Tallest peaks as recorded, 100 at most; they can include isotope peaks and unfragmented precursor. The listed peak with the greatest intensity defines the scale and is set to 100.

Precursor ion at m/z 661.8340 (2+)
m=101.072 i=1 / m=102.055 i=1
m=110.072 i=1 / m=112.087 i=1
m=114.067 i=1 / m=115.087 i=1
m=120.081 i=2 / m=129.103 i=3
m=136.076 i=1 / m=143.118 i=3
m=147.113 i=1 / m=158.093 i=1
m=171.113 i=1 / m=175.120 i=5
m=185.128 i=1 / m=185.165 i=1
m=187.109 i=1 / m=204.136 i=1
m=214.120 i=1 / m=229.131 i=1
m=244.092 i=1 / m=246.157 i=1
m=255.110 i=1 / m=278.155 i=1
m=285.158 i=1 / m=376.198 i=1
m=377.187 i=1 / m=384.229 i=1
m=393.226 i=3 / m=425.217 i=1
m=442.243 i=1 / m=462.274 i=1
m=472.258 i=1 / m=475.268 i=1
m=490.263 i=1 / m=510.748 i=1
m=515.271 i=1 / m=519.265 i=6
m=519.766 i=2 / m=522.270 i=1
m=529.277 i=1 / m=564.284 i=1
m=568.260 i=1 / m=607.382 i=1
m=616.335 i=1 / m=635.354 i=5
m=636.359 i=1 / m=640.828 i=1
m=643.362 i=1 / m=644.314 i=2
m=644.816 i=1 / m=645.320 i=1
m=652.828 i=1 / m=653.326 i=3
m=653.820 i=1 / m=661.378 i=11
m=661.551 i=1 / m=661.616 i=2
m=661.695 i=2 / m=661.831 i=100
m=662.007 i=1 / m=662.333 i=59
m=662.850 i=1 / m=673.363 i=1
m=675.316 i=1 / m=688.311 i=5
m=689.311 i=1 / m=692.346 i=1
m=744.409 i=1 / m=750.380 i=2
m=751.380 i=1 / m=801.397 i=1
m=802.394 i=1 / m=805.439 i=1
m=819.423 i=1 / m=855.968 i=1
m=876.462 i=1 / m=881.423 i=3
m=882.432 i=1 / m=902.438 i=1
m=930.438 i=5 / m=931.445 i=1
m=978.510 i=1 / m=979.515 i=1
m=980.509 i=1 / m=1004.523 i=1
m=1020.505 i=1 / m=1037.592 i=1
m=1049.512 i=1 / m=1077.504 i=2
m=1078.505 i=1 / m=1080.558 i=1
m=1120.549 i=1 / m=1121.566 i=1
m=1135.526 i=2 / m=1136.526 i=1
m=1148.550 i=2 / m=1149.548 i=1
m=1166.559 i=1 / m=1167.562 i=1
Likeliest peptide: GIDRMDIEFAR, probability 0.99
Modifications: none
Calculated mass: 1321.6449 Da
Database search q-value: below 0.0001
Explained peaks: 102.055 immonium E, 112.087 immonium R-NH3, 120.081 immonium F, 143.118 a2+, 158.093 y1-NH3+, 171.113 b2+, 175.120 y1+, 229.131 y2-NH3+, 246.157 y2+, 376.198 y3-NH3+, 393.226 y3+, 425.217 b4-NH3+, 442.243 b4+, 510.748 y8-NH3++, 519.265 y8++, 519.766 y8++ isotope, 522.270 y4+, 635.354 y5+, 636.359 y5+ isotope, 652.828 parent-H2O++, 653.326 parent-NH3++, 661.831 parent++, 662.333 parent++ isotope, 688.311 b6+, 689.311 b6+ isotope, 750.380 y6+, 751.380 y6+ isotope, 801.397 b7+, 802.394 b7+ isotope, 881.423 y7+, 882.432 y7+ isotope, 902.438 a8+, 930.438 b8+, 931.445 b8+ isotope, 1020.505 y8-NH3+, 1049.512 a9+, 1077.504 b9+, 1078.505 b9+ isotope, 1120.549 a10+, 1135.526 y9-NH3+, 1136.526 y9-NH3+ isotope, 1148.550 b10+, 1149.548 b10+ isotope

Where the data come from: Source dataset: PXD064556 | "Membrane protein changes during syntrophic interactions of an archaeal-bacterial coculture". Species in the dataset: Nitratidesulfovibrio vulgaris str. Hildenborough and Methanococcus maripaludis S2. The study examines how membrane proteins change when the methanogenic archaeon Methanococcus maripaludis grows in syntrophic coculture with the bacterium Desulfovibrio vulgaris. Monocultures of each partner and cocultures were grown anaerobically in CCMA medium to stationary phase, in 5 biological replicates each, and analysed by label-free proteomics. Sample details: material: whole cells; medium: CCMA medium, anaerobic, 37 °C; time: stationary phase. Digest: trypsin. Instrument and fragmentation method: Orbitrap Exploris 480, HCD.